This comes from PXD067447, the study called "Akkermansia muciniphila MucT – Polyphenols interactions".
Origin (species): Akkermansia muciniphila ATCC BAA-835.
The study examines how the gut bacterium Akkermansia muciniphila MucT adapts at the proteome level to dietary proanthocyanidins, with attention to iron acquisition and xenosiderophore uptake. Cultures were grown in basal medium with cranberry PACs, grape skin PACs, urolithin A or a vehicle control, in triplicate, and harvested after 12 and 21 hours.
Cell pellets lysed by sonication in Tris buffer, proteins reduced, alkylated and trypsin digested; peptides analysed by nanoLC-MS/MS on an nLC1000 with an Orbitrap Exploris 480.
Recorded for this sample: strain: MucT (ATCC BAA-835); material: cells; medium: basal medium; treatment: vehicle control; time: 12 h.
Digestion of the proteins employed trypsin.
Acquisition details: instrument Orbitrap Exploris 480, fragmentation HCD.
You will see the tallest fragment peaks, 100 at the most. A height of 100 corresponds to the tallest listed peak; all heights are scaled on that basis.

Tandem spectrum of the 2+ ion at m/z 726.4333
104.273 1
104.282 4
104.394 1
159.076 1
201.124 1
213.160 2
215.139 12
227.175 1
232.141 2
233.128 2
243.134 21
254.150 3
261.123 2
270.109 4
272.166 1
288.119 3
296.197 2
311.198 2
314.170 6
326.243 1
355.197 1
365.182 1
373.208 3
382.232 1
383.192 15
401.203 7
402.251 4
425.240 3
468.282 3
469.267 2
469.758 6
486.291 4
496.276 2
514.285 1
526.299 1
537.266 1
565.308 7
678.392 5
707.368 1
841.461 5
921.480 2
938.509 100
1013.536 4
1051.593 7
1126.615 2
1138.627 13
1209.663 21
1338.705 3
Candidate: LVLLGNTDLLQPR
Confidence in the match: good, 90%
Not ruled out: none found
PTMs: none
Elemental formula: C65H114N18O19
Monoisotopic mass: 1450.8508 Da
Error: +0.9 ppm
Explained intensity: 39%
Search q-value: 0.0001
Source protein: DUF7088 domain-containing protein (Amuc_0005, B2UL63)
Stretches of unproven order: L1-V2, G5-Q11, P12-R13
Explained peaks: b2+ = 213.160; y2+ = 272.166; b3+ = 326.243; y8-H2O++ = 469.758; y8-H2O+ = 938.509; y9+ = 1013.536; y10+ = 1126.615
Likely interfering peptide: IEASLPYIYGIGR (2+), giving y2+ = 232.141; b2+ = 243.134; b3+ = 314.170; b4+ = 401.203; b5+ = 514.285; y5+ = 565.308; y6+ = 678.392; y7+ = 841.461; y9+ = 1051.593; y10+ = 1138.627; y11+ = 1209.663; y12+ = 1338.705